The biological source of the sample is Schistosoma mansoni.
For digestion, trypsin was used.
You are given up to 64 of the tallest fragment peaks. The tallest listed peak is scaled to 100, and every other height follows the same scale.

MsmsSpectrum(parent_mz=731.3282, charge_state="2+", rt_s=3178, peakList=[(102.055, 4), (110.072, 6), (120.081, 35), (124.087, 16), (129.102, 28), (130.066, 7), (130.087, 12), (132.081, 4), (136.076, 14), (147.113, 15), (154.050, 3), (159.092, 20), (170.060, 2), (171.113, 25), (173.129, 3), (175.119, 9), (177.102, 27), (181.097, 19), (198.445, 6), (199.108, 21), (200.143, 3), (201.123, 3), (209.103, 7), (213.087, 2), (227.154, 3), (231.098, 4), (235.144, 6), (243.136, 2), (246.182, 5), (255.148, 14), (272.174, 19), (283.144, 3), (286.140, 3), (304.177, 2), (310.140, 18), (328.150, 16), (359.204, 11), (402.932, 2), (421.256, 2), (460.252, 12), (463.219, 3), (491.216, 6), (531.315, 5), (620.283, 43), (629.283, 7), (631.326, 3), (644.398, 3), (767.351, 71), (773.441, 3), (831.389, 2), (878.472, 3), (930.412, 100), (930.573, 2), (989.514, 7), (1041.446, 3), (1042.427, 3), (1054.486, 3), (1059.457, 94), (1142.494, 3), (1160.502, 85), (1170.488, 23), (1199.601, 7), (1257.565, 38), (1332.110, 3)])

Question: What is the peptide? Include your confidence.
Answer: GFPTEYFC(cam)TSPR - 99%

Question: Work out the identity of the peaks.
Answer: [(102.055, "imm E"), (120.081, "imm F"), (136.076, "imm Y"), (171.113, "PT-CO internal"), (175.119, "y_1"), (177.102, "a_2"), (181.097, "PT-H2O internal"), (199.108, "PT internal"), (213.087, "TE-H2O internal"), (231.098, "TE internal"), (255.148, "y_2-NH3"), (272.174, "y_2"), (286.140, "TSP internal"), (310.140, "PTE-H2O internal"), (328.150, "PTE internal"), (359.204, "y_3"), (460.252, "y_4"), (491.216, "PTEY internal"), (620.283, "y_5"), (629.283, "y_10^2"), (767.351, "y_6"), (930.412, "y_7"), (1041.446, "y_8-H2O"), (1042.427, "y_8-NH3"), (1059.457, "y_8"), (1142.494, "y_9-H2O"), (1160.502, "y_9"), (1257.565, "y_10")]

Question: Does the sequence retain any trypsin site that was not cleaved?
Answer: Zero.